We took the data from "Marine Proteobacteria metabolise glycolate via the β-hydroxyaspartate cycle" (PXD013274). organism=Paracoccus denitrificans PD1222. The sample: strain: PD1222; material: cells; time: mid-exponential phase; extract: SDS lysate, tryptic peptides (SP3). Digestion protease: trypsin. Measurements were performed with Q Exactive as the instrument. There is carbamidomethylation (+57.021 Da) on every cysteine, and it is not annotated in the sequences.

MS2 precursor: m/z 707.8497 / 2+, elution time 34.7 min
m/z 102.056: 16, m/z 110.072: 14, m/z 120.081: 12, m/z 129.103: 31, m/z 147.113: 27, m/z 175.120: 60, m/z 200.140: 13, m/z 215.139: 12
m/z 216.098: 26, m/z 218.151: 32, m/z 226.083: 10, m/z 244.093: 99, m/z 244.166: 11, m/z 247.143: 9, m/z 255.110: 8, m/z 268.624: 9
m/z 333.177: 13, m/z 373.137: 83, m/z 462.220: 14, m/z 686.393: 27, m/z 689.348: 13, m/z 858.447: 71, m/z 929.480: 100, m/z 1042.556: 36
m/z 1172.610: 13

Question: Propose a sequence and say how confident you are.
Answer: NEEIAGDNNLVAR, secure, 99%

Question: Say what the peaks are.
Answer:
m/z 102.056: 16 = E immonium, m/z 110.072: 14 = none, m/z 120.081: 12 = none, m/z 129.103: 31 = none, m/z 147.113: 27 = none, m/z 175.120: 60 = y1, m/z 200.140: 13 = none, m/z 215.139: 12 = none
m/z 216.098: 26 = a2, m/z 218.151: 32 = none, m/z 226.083: 10 = b2-18, m/z 244.093: 99 = b2, m/z 244.166: 11 = none, m/z 247.143: 9 = none, m/z 255.110: 8 = none, m/z 268.624: 9 = none
m/z 333.177: 13 = none, m/z 373.137: 83 = b3, m/z 462.220: 14 = none, m/z 686.393: 27 = y6, m/z 689.348: 13 = none, m/z 858.447: 71 = y8, m/z 929.480: 100 = y9, m/z 1042.556: 36 = y10
m/z 1172.610: 13 = none

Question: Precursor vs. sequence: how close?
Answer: Calculated m/z 707.8497 implies an error of 0.0 ppm.

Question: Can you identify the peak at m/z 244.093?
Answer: m/z 244.093 corresponds to b2, i.e. the first 2 residues (NE), charge 1+.

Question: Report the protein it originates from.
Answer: Multisubunit potassium/proton antiporter, PhaB subunit / multisubunit potassium/proton antiporter, PhaA subunit (Pden_1289, A1B1K0), residues 686 to 698.

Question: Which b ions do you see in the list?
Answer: b2 and b3.